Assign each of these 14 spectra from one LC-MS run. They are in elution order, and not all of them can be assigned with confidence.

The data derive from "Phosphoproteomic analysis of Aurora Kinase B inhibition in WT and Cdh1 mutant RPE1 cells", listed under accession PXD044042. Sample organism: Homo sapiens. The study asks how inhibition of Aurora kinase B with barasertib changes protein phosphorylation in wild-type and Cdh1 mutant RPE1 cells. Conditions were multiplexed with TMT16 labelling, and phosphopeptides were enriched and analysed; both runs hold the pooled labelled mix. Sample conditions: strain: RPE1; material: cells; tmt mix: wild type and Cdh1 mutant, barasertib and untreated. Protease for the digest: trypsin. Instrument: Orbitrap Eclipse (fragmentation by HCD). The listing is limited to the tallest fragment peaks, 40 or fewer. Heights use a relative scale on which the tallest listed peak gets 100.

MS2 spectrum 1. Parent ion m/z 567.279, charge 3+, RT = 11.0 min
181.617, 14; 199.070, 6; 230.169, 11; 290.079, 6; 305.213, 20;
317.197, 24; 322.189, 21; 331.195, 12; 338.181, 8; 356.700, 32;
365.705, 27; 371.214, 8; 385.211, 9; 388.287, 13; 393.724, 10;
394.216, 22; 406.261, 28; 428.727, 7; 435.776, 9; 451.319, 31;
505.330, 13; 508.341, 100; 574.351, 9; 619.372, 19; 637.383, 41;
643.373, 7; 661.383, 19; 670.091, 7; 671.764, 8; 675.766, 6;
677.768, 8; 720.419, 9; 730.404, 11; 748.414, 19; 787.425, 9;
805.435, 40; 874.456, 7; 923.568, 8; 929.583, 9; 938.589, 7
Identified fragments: internal C[Carbamidomethyl]E at 290.079, cleaved tag at 305.213, b1 at 406.261, y1 at 451.319, b2 at 505.330, y2 at 508.341, b3-H3PO4 at 574.351, y3-H2O at 619.372, y3 at 637.383, b4-H3PO4 at 661.383, b5-H3PO4 at 748.414, b6-H3PO4 at 805.435
Leading candidate: [TMTpro]-TVS[Phospho]SSGC[Carbamidomethyl]EGK[TMTpro]
How sure: likely
Close rivals: [TMTpro]-TVSS[Phospho]SGC[Carbamidomethyl]EGK[TMTpro] [long shot]

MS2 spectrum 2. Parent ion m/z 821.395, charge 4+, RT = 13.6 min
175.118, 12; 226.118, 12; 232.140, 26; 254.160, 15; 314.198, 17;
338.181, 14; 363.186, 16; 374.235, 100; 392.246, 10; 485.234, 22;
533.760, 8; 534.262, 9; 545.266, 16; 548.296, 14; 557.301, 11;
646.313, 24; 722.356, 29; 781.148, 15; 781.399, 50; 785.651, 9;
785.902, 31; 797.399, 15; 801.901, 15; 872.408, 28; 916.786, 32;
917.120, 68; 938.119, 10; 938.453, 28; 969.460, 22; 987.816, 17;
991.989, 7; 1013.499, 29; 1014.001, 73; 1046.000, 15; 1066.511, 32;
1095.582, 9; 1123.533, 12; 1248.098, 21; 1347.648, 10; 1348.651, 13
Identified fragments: y1 at 175.118, y2 at 232.140, b3-H3PO4^2+ at 314.198, b3^2+ at 363.186, y9^2+ at 485.234, y10^2+ at 533.760, y10^2+ isotope at 534.262, y5 at 545.266, b7-H3PO4^2+ at 548.296, y6 at 646.313, internal PRPQQD at 722.356, y8 at 872.408, y9 at 969.460, y10 at 1066.511, b7-H3PO4 at 1095.582, y13-CH4SO at 1347.648, y24-H2O^2+ at 1348.651
Leading candidate: [TMTpro]-S[Phospho]PRPQQDPARPQEPTM[Oxidation]PPPETPSEGR
How sure: very likely

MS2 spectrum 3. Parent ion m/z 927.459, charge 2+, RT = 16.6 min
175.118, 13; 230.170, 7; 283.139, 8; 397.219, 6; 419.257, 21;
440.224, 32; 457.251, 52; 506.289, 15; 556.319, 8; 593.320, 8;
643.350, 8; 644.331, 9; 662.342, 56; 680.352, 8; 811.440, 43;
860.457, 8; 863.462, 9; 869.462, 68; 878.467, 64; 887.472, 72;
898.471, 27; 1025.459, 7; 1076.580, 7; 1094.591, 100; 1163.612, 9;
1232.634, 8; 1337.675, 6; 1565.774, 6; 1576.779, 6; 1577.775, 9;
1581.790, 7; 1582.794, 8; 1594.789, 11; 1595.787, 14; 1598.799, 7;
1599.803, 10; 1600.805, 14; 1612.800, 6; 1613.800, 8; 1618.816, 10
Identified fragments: y1 at 175.118, internal PGQ at 283.139, y8-H2O^2+ at 397.219, b1 at 419.257, y4-NH3 at 440.224, y4 at 457.251, b2 at 506.289, y5 at 556.319, b3 at 593.320, y6 at 643.350, b4-H3PO4 at 662.342, y8 at 811.440, parent-H3PO4^2+ at 878.467, y9 at 898.471, b7-H2O at 1025.459, y11-H2O at 1076.580, y11 at 1094.591, y12-H3PO4 at 1163.612, y14-H3PO4 at 1337.675
Leading candidate: [TMTpro]-NSSS[Phospho]PVSPASVPGQR
How sure: near certain

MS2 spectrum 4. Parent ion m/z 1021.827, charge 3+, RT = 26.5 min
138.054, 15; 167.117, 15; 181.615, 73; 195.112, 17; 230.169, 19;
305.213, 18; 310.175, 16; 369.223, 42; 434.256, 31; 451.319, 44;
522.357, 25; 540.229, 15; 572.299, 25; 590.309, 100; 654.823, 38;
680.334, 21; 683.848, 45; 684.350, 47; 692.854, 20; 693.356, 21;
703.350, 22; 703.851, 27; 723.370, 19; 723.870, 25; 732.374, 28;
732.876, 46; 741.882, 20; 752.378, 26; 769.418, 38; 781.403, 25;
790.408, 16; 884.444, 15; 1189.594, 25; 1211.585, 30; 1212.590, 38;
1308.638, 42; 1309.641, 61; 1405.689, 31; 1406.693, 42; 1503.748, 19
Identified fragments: cleaved tag at 305.213, b1 at 434.256, y1 at 451.319, y2 at 522.357, internal PPTED at 540.229, b3-H3PO4 at 590.309, y9^2+ at 654.823, internal PPREEA at 680.334, b10-H3PO4^2+ at 683.848, b10-H3PO4^2+ isotope at 684.350, y10^2+ at 703.350, y10^2+ isotope at 703.851, b11-H3PO4^2+ at 732.374, b11-H3PO4^2+ isotope at 732.876, y4 at 769.418, y5 at 884.444, y8 at 1211.585, y8 isotope at 1212.590, y9 at 1308.638, y9 isotope at 1309.641, y10 at 1405.689, y10 isotope at 1406.693
Leading candidate: [TMTpro]-ESS[Phospho]PPREEAPPPPPPTEDSC[Carbamidomethyl]AK[TMTpro]
How sure: likely
Close rivals: [TMTpro]-ES[Phospho]SPPREEAPPPPPPTEDSC[Carbamidomethyl]AK[TMTpro] [long shot]

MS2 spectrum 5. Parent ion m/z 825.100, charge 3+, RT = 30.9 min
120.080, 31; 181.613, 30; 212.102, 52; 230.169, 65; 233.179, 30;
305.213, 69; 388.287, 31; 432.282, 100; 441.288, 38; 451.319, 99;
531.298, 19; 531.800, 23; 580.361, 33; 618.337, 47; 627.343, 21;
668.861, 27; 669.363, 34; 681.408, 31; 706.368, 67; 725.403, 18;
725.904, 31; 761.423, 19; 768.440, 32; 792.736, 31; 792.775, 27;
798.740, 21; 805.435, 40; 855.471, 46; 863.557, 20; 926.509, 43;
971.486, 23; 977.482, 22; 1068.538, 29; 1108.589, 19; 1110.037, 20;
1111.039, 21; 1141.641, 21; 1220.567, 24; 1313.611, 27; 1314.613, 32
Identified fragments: cleaved tag at 305.213, b3-H3PO4^2+ at 432.282, y1 at 451.319, y2 at 580.361, b6-H3PO4^2+ at 618.337, b7-H3PO4^2+ at 668.861, b7-H3PO4^2+ isotope at 669.363, y3 at 681.408, b8-H3PO4^2+ at 725.403, b8-H3PO4^2+ isotope at 725.904, y4 at 768.440, y5 at 855.471, b3-H3PO4 at 863.557, y6 at 926.509
Leading candidate: [TMTpro]-K[TMTpro]GS[Phospho]PC[Carbamidomethyl]DTLASSTEK[TMTpro]
How sure: very likely
Close rivals: [TMTpro]-K[TMTpro]GSPC[Carbamidomethyl]DT[Phospho]LASSTEK[TMTpro] [long shot]

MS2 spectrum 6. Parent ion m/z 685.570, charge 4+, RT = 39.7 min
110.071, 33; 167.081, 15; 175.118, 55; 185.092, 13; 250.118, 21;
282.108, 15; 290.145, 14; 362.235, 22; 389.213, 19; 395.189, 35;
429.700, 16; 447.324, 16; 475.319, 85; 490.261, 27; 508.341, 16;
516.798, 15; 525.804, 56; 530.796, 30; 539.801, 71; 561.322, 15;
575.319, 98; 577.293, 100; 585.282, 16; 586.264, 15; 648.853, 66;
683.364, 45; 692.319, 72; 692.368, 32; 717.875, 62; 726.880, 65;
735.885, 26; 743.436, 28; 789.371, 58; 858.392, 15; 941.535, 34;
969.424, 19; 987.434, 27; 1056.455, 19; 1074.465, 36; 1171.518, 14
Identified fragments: Imm-H at 110.071, internal SP-H2O at 167.081, y1 at 175.118, internal SP at 185.092, y2 at 290.145, b1 at 362.235, y3 at 389.213, y7^2+ at 395.189, y8-H3PO4^2+ at 429.700, a2 at 447.324, b2 at 475.319, y4 at 490.261, b8-H2O^2+ at 530.796, b8^2+ at 539.801, b9^2+ at 575.319, y5 at 577.293, y11-H3PO4^2+ at 586.264, b10^2+ at 648.853, b11-H2O^2+ at 683.364, y6 at 692.319, b11^2+ at 692.368, b12-H2O^2+ at 726.880, b12^2+ at 735.885, b5 at 743.436, y7 at 789.371, y8-H3PO4 at 858.392, b7 at 941.535, y9-H3PO4 at 987.434, y10-H3PO4 at 1074.465, y11-H3PO4 at 1171.518
Leading candidate: [TMTpro]-GLPNGPTHAFSSPSES[Phospho]PDSTVDR
How sure: near certain

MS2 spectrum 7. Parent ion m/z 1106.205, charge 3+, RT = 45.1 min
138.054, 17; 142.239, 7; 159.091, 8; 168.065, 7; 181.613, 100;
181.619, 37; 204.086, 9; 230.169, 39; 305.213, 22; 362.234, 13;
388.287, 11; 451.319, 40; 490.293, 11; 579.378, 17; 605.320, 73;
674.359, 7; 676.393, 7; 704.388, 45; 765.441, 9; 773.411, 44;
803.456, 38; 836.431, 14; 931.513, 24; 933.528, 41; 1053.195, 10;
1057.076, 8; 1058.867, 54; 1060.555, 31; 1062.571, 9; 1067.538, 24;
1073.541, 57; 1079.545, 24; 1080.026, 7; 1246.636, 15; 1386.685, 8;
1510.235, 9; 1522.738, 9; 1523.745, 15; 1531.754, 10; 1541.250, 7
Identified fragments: Imm-W at 159.091, cleaved tag at 305.213, b1 at 362.234, y1 at 451.319, b2 at 490.293, y2 at 579.378, b3 at 605.320, y9^2+ at 674.359, a4 at 676.393, b4 at 704.388, y4 at 765.441, y11^2+ at 773.411, b5 at 803.456, b6 at 931.513, y6 at 933.528, b7 at 1060.555, y7 at 1062.571, parent-H3PO4^3+ at 1073.541, y16-H3PO4^2+ at 1080.026, b8 at 1246.636
Leading candidate: [TMTpro]-GQDVVQEWQETS[Phospho]PTREEPAGEQK[TMTpro]
How sure: very likely
Close rivals: [TMTpro]-GQDVVQEWQET[Phospho]SPTREEPAGEQK[TMTpro] [long shot]

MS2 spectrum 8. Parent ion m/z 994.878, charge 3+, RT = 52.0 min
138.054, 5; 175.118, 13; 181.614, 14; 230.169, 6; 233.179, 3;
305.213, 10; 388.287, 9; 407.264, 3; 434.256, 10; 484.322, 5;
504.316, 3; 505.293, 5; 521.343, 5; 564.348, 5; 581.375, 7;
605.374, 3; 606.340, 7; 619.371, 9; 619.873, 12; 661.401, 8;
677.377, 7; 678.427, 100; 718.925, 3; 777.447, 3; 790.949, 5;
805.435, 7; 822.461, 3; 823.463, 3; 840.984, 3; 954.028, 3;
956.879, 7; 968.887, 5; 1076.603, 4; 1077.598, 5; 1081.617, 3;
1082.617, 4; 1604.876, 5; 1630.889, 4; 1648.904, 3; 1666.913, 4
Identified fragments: y1 at 175.118, cleaved tag at 305.213, internal PPLV at 407.264, b1 at 434.256, y4 at 484.322, internal PPPLV at 504.316, b2 at 505.293, y5-NH3 at 564.348, y5 at 581.375, b3 at 606.340, b6^2+ at 619.371, b6^2+ isotope at 619.873, y6-NH3 at 661.401, b4 at 677.377, y6 at 678.427, b5 at 805.435
Leading candidate: [TMTpro]-EATAQK[TMTpro]PTGSVGSTVTT[Phospho]PPPLVR
How sure: long shot
Close rivals: [TMTpro]-EATAQK[TMTpro]PTGSVGS[Phospho]TVTTPPPLVR [long shot]; [TMTpro]-EATAQK[TMTpro]PTGSVGST[Phospho]VTTPPPLVR [long shot]; [TMTpro]-EATAQK[TMTpro]PTGS[Phospho]VGSTVTTPPPLVR [long shot]

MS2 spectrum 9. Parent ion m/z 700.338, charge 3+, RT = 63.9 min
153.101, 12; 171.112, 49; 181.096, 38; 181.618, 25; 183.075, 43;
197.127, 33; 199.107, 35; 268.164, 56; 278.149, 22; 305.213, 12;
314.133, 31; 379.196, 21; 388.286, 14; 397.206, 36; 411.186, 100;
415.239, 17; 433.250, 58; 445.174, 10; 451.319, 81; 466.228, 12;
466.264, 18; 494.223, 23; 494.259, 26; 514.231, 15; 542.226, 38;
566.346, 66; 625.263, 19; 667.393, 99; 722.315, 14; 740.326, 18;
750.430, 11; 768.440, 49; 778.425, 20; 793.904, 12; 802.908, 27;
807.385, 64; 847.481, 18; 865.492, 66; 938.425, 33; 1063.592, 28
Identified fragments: internal PT-CO at 171.112, internal PT-H2O at 181.096, b2-H2O at 183.075, internal PT at 199.107, cleaved tag at 305.213, internal PTD at 314.133, b4-H3PO4 at 397.206, internal PPTD at 411.186, y5^2+ at 433.250, internal PTDM at 445.174, y1 at 451.319, b5-H3PO4 at 494.259, internal PPTDM at 542.226, y2 at 566.346, y3 at 667.393, y4-H2O at 750.430, y4 at 768.440, y12-H2O^2+ at 793.904, y12^2+ at 802.908, b8-H3PO4 at 807.385, y5-H2O at 847.481, y5 at 865.492, b9-H3PO4 at 938.425, y7 at 1063.592
Leading candidate: [Acetyl]-SALT[Phospho]PPTDMPTPTTDK[TMTpro]
How sure: likely
Close rivals: [Acetyl]-S[Phospho]ALTPPTDMPTPTTDK[TMTpro] [long shot]

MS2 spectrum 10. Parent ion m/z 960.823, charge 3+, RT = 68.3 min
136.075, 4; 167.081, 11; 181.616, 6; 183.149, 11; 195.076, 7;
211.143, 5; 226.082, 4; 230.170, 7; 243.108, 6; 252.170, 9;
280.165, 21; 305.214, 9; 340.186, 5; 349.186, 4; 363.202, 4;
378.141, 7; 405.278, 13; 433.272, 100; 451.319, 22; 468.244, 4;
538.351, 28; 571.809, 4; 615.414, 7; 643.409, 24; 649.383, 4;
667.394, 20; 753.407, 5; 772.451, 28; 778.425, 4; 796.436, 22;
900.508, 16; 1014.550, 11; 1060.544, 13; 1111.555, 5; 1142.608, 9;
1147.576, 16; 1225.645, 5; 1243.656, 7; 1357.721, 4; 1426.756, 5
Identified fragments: Imm-Y at 136.075, internal PL-CO at 183.149, internal PL at 211.143, internal QN at 243.108, cleaved tag at 305.214, internal PLE at 340.186, internal IS[Phospho]P at 378.141, a1 at 405.278, b1 at 433.272, y1 at 451.319, internal PLEQ at 468.244, y2 at 538.351, a3 at 615.414, b3 at 643.409, y3-H2O at 649.383, y3 at 667.394, b4 at 772.451, y4-H2O at 778.425, y4 at 796.436, b5 at 900.508, b6 at 1014.550, y6 at 1060.544, b7 at 1142.608, y7 at 1147.576, b8-H2O at 1225.645, b8 at 1243.656, y9 at 1357.721
Leading candidate: [TMTpro]-QPLEQNQTIS[Phospho]PLSTYEESK[TMTpro]
How sure: near certain

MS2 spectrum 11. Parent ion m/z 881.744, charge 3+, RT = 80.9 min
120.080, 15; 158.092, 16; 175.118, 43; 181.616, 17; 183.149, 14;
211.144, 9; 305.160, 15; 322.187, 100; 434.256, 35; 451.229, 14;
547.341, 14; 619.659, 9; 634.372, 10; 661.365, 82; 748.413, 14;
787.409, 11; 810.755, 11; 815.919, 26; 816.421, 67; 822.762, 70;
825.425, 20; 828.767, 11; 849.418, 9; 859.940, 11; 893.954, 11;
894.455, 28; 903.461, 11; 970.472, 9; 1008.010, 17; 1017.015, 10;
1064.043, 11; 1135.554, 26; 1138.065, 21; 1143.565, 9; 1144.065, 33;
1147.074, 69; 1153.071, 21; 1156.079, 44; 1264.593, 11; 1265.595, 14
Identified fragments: Imm-F at 120.080, y1-NH3 at 158.092, y1 at 175.118, internal PL-CO at 183.149, internal PL at 211.144, y2-NH3 at 305.160, y2 at 322.187, b1 at 434.256, y3 at 451.229, b2 at 547.341, b3 at 634.372, y5 at 661.365, b4 at 748.413, y7-H3PO4 at 787.409, y14-H3PO4^2+ at 815.919, y10-H3PO4 at 1135.554, y11-H3PO4 at 1264.593, y11-H3PO4 isotope at 1265.595
Leading candidate: [TMTpro]-ELSNS[Phospho]PLRENSFGS[Phospho]PLEFR
How sure: very likely

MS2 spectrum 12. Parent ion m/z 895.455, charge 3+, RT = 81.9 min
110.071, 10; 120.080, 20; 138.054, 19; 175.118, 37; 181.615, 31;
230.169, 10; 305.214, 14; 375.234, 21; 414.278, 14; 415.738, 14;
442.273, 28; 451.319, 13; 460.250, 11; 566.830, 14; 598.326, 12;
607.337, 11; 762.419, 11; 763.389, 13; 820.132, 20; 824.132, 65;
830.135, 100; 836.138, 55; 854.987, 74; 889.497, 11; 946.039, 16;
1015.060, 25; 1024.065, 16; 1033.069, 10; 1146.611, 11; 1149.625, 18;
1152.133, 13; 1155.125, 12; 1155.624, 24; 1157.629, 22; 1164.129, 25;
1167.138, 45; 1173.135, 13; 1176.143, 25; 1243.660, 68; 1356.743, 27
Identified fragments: Imm-H at 110.071, y1 at 175.118, cleaved tag at 305.214, y3 at 375.234, a1 at 414.278, b1 at 442.273, b3-H3PO4 at 598.326, y16^2+ at 854.987, y17-H3PO4^2+ at 889.497, y18-H3PO4^2+ at 946.039, y11 at 1146.611, y12 at 1243.660, y13 at 1356.743
Leading candidate: [TMTpro]-HSS[Phospho]IS[Phospho]PVRLPLNSSLGAELSR
How sure: likely
Close rivals: [TMTpro]-HS[Phospho]SIS[Phospho]PVRLPLNSSLGAELSR [long shot]

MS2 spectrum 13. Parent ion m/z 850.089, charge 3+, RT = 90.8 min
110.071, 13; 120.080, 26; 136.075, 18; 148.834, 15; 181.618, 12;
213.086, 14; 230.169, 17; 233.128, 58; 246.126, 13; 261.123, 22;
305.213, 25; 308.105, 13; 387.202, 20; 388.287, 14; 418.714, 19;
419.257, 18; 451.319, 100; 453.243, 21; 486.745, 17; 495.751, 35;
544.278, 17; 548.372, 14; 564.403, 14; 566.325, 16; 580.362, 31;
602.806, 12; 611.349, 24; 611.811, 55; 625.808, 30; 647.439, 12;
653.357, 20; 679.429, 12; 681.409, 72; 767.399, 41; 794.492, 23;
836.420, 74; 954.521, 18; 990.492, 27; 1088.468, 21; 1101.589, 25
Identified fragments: Imm-F at 120.080, Imm-Y at 136.075, internal PY-CO at 233.128, internal PY at 261.123, cleaved tag at 305.213, internal FC[Carbamidomethyl] at 308.105, b1 at 419.257, y1 at 451.319, b2 at 566.325, y2 at 580.362, b3 at 653.357, y3 at 681.409, b4 at 767.399, y4 at 794.492, b5-H3PO4 at 836.420, y5 at 954.521, b7-H3PO4 at 990.492, b7 at 1088.468, y6 at 1101.589
Leading candidate: [TMTpro]-NFSNS[Phospho]PGPYVFC[Carbamidomethyl]ITEK[TMTpro]
How sure: near certain

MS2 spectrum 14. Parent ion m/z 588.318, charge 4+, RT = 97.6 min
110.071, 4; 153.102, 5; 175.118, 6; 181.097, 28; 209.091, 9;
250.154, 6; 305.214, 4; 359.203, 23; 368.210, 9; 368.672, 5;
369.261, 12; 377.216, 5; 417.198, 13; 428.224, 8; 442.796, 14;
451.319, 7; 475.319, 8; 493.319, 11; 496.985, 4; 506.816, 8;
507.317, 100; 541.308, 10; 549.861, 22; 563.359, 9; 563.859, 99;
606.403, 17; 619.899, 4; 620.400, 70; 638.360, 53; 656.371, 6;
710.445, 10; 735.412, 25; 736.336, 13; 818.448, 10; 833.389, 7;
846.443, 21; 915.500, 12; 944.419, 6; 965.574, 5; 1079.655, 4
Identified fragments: y1 at 175.118, cleaved tag at 305.214, y3 at 359.203, y7-H3PO4^2+ at 368.210, y6^2+ at 368.672, b1^2+ at 369.261, y7^2+ at 417.198, y4-H3PO4 at 428.224, b2^2+ at 442.796, b3^2+ at 507.317, y5-H3PO4 at 541.308, b4^2+ at 563.859, b5^2+ at 620.400, y6-H3PO4 at 638.360, b7-H3PO4^2+ at 710.445, y7-H3PO4 at 735.412, y6 at 736.336, y7 at 833.389
Leading candidate: [TMTpro]-K[TMTpro]FELLPT[Phospho]PPLS[Phospho]PSR
How sure: near certain